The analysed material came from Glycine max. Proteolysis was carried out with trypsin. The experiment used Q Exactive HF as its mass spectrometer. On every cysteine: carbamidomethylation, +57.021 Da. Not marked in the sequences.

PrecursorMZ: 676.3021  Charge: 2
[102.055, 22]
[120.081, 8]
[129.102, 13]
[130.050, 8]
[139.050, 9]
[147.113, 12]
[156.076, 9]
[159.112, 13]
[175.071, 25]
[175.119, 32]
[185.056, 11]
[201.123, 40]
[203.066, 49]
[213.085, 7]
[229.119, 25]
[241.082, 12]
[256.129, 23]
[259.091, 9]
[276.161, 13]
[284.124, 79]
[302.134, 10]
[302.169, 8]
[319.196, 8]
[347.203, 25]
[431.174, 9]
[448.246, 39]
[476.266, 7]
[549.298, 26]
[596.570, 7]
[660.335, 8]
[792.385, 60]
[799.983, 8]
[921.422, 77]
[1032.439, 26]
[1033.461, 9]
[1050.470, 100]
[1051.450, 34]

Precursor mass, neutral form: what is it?
1350.590 Da, found by subtracting 1.00728 from the m/z and multiplying the difference by 2.

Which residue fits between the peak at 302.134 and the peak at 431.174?
Spacing 129.040 -> glutamate (E), residue mass 129.043.

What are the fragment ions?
[(175.119, "y1 +R"), (276.161, "y2 +T"), (347.203, "y3 +A"), (448.246, "y4 +T"), (549.298, "y5 +T"), (792.385, "y7 +DQ"), (921.422, "y8 +E"), (1050.470, "y9 +E"), (203.066, "b2 +DS"), (302.134, "b3 +V"), (431.174, "b4 +E"), (660.335, "y6-NH3"), (185.056, "b2-H2O"), (284.124, "b3-H2O"), (175.071, "a2"), (201.123, "VE-CO internal"), (229.119, "VE internal"), (241.082, "EE-H2O internal"), (259.091, "EE internal"), (102.055, "imm(E)")]

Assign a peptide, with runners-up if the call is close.
DSVEEDQTTATR (prob. 99%)

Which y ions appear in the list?
y1, y2, y3, y4, y5, y7, y8 and y9.

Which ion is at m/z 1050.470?
What appears at m/z 1050.470 is y9, namely the last 9 residues (EEDQTTATR), charge 1+.

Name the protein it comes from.
HP domain-containing protein (LOC100788765, K7K9D0), residues 445 to 456; number of other genes with the same peptide: 1.

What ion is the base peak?
The identity of the m/z 1050.470 peak is y9: the last 9 residues (EEDQTTATR), charge 1+.